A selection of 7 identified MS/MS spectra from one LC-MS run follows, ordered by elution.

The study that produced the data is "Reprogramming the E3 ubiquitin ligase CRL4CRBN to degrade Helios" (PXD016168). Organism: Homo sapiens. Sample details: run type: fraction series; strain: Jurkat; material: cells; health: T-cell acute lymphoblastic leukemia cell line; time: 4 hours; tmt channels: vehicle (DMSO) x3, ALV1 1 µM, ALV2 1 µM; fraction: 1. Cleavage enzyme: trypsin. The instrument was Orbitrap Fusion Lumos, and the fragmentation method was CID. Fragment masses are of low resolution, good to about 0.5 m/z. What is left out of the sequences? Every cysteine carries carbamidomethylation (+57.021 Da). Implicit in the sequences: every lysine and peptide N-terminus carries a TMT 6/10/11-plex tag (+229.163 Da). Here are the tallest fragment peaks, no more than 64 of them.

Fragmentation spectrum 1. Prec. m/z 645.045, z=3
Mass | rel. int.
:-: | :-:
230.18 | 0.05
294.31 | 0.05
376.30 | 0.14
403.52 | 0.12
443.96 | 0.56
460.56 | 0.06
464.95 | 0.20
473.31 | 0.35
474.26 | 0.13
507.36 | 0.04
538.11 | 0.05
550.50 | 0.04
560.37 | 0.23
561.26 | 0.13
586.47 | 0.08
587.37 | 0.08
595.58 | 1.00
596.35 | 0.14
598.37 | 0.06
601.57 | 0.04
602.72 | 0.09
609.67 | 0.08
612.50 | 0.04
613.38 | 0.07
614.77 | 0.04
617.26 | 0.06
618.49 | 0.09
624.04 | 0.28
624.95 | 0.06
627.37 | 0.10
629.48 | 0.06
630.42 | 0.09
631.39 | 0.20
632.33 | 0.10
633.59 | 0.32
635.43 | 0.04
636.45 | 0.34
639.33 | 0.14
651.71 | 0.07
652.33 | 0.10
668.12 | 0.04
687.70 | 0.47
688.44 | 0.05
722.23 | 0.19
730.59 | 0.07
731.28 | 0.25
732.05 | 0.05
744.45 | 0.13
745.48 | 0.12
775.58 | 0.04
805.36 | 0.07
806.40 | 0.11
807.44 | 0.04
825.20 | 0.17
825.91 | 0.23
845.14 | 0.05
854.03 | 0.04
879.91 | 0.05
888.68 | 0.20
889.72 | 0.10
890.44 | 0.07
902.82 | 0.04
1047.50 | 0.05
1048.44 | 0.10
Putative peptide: KPSDSTDLASPK (0.99)
Theoretical neutral mass: 1932.1136 Da | Organism: Homo sapiens | Residues the ladder does not order: P2-D4, S5-D7
Interpreted peaks: 376.30 (y1); 473.31 (y2); 560.37 (y3); 631.39 (y4); 744.45 (y5); 1047.50 (y8); 587.37 (b1); 294.31 (b1^2+); 443.96 (b4^2+); 595.58 (b7^2+); 652.33 (b8^2+); 687.70 (b9^2+); 731.28 (b10^2+); 613.38 (y4-H2O); 639.33 (precursor-H2O^3+); 474.26 (y2 13C); 632.33 (y4 13C)

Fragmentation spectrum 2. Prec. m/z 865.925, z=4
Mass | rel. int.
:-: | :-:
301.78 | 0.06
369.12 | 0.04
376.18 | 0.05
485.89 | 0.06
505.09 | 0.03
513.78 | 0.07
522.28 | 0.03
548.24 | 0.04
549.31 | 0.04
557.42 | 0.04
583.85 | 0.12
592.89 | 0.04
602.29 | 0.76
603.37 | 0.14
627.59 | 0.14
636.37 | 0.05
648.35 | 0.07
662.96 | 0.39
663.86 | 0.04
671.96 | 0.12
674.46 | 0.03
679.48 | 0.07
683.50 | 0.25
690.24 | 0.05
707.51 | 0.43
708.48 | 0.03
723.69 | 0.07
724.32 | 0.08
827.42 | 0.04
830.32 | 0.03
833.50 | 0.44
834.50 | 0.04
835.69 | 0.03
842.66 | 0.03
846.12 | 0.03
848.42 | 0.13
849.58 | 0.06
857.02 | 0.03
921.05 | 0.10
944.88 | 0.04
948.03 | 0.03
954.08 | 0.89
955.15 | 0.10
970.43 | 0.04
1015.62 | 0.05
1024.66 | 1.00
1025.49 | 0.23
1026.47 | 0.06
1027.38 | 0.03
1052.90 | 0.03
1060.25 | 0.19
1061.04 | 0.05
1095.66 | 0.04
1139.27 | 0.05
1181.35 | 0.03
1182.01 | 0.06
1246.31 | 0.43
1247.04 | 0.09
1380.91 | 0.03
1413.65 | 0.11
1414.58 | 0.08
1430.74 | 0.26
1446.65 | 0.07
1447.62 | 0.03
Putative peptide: SEDEPPAASASAAPPPQRDEEEPDGVPEK (0.99)
Theoretical neutral mass: 3459.6683 Da | Organism: Homo sapiens | Residues the ladder does not order: S1-E4, P5-A10, S11-A12, P14-D19, P23-V26, P27-E28
Interpreted peaks: 376.18 (y1); 602.29 (y3); 301.78 (y3^2+); 970.43 (y7); 485.89 (y7^2+); 679.48 (y10^2+); 1024.66 (y16^2+); 1060.25 (y17^2+); 1139.27 (y19^2+); 690.24 (b4); 671.96 (b12^2+); 1413.65 (b13); 1246.31 (b22^2+); 683.50 (y16^3+ or y4-H2O); 707.51 (b13^2+ or y17^3+); 603.37 (y3 13C); 1414.58 (b13 13C)

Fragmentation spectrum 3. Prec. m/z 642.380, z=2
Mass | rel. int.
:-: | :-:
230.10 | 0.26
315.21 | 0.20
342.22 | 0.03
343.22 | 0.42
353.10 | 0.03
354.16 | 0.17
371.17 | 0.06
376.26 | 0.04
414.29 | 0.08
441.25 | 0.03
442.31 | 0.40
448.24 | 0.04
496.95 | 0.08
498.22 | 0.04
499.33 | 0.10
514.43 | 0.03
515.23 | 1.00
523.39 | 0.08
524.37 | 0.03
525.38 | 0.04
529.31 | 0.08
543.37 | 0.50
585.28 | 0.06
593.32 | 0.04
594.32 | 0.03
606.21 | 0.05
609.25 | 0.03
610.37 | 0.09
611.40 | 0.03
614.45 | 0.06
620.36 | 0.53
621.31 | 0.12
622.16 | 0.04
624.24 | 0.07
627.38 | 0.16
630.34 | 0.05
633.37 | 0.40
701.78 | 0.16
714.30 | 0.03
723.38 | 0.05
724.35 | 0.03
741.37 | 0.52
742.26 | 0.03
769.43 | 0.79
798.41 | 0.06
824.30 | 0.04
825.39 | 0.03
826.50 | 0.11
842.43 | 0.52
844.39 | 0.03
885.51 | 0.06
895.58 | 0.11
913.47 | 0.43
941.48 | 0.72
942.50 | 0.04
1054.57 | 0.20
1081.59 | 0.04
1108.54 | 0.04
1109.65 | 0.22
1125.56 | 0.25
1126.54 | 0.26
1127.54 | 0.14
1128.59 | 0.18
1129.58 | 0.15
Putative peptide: LVTPEGSPVR (0.99)
Theoretical neutral mass: 1282.7448 Da | Organism: Homo sapiens | Residues the ladder does not order: P4-E5, P8-V9
Interpreted peaks: 371.17 (y3); 515.23 (y5); 741.37 (y7); 842.43 (y8); 941.48 (y9); 343.22 (b1); 442.31 (b2); 543.37 (b3); 769.43 (b5); 826.50 (b6); 913.47 (b7); 1109.65 (b9); 354.16 (y3-NH3); 441.25 (y4-NH3); 498.22 (y5-NH3); 627.38 (y6-NH3); 723.38 (y7-H2O); 525.38 (b3-H2O); 895.58 (b7-H2O); 315.21 (a1); 414.29 (a2); 885.51 (a7); 1081.59 (a9); 633.37 (precursor-H2O^2+); 742.26 (y7 13C); 942.50 (y9 13C)

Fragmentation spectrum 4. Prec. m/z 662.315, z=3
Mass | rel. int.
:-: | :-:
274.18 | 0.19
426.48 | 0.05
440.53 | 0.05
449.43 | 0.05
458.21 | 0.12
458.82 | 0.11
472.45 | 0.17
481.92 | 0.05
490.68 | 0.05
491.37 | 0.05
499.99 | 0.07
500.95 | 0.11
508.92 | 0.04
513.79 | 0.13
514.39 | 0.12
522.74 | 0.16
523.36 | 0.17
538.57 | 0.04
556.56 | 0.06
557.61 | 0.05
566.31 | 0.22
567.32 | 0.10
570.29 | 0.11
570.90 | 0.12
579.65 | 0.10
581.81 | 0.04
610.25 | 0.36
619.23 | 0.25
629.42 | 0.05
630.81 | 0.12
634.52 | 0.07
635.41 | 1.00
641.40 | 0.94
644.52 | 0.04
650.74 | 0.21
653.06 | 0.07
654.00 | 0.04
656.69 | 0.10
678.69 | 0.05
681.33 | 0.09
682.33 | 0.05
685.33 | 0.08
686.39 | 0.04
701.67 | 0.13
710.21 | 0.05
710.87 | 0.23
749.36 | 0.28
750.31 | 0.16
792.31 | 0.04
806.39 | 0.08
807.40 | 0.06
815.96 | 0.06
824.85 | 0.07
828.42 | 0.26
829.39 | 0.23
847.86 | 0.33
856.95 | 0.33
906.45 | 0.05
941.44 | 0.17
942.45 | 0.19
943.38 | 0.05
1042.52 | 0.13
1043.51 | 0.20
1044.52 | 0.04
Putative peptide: QM[+15.9949]EDGHTLFDYEVR (0.99)
Theoretical neutral mass: 1983.9199 Da | Organism: Homo sapiens | Residues the ladder does not order: Q1-D4, Y11-E12, V13-R14
Interpreted peaks: 274.18 (y2); 566.31 (y4); 681.33 (y5); 828.42 (y6); 941.44 (y7); 1042.52 (y8); 619.23 (y10^2+); 749.36 (b4); 806.39 (b5); 472.45 (b6^2+); 522.74 (b7^2+); 579.65 (b8^2+); 653.06 (b9^2+); 570.29 (b8-H2O^2+); 847.86 (b12-H2O^2+ or b12-NH3^2+); 656.69 (precursor-H2O^3+); 567.32 (y4 13C); 682.33 (y5 13C); 750.31 (b4 13C)

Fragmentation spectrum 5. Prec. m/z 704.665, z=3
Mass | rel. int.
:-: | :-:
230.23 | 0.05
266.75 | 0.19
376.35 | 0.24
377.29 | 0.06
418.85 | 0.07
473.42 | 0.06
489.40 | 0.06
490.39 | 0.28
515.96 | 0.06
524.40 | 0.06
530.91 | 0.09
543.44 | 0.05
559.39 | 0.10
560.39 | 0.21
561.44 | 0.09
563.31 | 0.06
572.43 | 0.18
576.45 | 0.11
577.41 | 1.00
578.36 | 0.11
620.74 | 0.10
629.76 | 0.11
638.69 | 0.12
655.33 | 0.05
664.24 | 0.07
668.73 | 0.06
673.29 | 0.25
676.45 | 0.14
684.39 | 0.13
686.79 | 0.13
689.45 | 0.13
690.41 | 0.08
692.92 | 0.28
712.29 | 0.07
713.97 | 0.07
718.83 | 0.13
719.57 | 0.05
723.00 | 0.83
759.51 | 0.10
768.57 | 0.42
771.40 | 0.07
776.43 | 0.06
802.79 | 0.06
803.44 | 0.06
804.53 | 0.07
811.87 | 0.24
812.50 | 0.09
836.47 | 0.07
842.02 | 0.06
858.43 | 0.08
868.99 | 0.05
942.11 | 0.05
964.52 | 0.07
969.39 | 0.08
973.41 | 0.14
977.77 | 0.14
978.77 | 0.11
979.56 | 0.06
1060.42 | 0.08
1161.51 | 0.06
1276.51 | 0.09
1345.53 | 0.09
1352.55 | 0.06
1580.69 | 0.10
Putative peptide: FFCSSDSTDCVSNK (0.99)
Theoretical neutral mass: 2110.9705 Da | Organism: Homo sapiens | Residues the ladder does not order: F1-F2
Interpreted peaks: 376.35 (y1); 490.39 (y2); 577.41 (y3); 676.45 (y4); 836.47 (y5); 418.85 (y5^2+); 524.40 (b2); 684.39 (b3); 771.40 (b4); 858.43 (b5); 973.41 (b6); 1060.42 (b7); 530.91 (b7^2+); 1161.51 (b8); 1276.51 (b9); 638.69 (b9^2+); 718.83 (b10^2+); 768.57 (b11^2+); 811.87 (b12^2+); 473.42 (y2-NH3); 559.39 (y3-H2O); 560.39 (y3-NH3); 572.43 (b8-H2O^2+); 629.76 (b9-H2O^2+); 759.51 (b11-H2O^2+); 802.79 (b12-H2O^2+); 561.44 (y3-NH3 13C); 578.36 (y3 13C)

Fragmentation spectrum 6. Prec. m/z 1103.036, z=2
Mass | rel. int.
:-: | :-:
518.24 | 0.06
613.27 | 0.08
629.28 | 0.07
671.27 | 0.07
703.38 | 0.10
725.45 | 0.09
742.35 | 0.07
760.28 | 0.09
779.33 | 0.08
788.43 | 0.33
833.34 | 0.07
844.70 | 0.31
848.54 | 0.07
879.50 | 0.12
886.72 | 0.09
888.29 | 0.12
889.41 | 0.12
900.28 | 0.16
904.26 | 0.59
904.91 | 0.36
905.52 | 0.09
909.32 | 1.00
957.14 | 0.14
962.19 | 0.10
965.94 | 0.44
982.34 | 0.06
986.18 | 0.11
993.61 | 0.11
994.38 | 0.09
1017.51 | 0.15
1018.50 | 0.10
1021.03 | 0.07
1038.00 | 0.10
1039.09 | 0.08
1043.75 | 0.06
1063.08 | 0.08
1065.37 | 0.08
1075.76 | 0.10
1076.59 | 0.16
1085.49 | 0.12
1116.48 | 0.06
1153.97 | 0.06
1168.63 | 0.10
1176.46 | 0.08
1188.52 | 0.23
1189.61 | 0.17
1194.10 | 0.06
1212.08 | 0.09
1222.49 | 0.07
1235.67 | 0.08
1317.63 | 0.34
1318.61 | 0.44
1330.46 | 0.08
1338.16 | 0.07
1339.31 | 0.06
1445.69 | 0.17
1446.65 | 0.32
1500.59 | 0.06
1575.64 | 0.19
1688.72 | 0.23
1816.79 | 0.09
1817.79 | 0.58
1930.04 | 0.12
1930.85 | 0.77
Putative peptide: QESEGSDLLEQELEIQE (0.90)
Theoretical neutral mass: 2204.0535 Da | Organism: Homo sapiens | Residues the ladder does not order: Q1-E4, G5-L9, Q11-L13, Q16-E17
Interpreted peaks: 518.24 (y4); 888.29 (y7); 1017.51 (y8); 703.38 (b4); 1188.52 (b9); 1317.63 (b10); 1816.79 (b14); 1930.04 (b15); 613.27 (y5-H2O); 760.28 (y6 or b5); 1445.69 (y12 or b11); 1018.50 (y8 13C); 1189.61 (b9 13C)

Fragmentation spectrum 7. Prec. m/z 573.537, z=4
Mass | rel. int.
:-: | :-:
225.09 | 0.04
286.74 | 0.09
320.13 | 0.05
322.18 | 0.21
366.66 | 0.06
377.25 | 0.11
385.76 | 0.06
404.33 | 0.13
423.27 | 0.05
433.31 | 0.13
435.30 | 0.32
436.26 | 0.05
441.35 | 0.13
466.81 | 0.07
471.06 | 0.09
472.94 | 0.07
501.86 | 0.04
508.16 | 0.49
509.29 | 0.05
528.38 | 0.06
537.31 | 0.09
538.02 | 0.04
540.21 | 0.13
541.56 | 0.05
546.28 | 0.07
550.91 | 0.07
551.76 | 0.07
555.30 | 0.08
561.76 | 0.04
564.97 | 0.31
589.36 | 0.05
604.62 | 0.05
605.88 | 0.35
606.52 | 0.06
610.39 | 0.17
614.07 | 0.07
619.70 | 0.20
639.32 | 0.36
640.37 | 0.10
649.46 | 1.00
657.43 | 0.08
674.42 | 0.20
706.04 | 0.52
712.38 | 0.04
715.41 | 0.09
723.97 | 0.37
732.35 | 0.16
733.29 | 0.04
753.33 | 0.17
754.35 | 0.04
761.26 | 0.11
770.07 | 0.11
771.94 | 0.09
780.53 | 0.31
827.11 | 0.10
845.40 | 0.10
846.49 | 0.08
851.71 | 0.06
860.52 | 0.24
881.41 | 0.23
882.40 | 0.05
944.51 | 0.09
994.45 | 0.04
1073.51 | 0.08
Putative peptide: DYMNQLSHEVLCHIFR (0.99)
Theoretical neutral mass: 2290.1190 Da | Organism: Homo sapiens | Residues the ladder does not order: D1-Y2, F15-R16
Interpreted peaks: 322.18 (y2); 435.30 (y3); 286.74 (y4^2+); 732.35 (y5); 366.66 (y5^2+); 845.40 (y6); 423.27 (y6^2+); 944.51 (y7); 472.94 (y7^2+); 1073.51 (y8); 537.31 (y8^2+); 605.88 (y9^2+); 404.33 (y9^3+); 649.46 (y10^2+); 433.31 (y10^3+); 706.04 (y11^2+); 471.06 (y11^3+); 770.07 (y12^2+); 827.11 (y13^2+); 508.16 (b2); 639.32 (b3); 753.33 (b4); 377.25 (b4^2+); 881.41 (b5); 441.35 (b5^2+); 994.45 (b6); 674.42 (b9^2+); 723.97 (b10^2+); 780.53 (b11^2+); 860.52 (b12^2+); 619.70 (b13^3+); 555.30 (y4-NH3); 528.38 (y8-H2O^2+); 436.26 (y3 13C); 509.29 (b2 13C); 640.37 (b3 13C); 733.29 (y5 13C); 754.35 (b4 13C); 882.40 (b5 13C)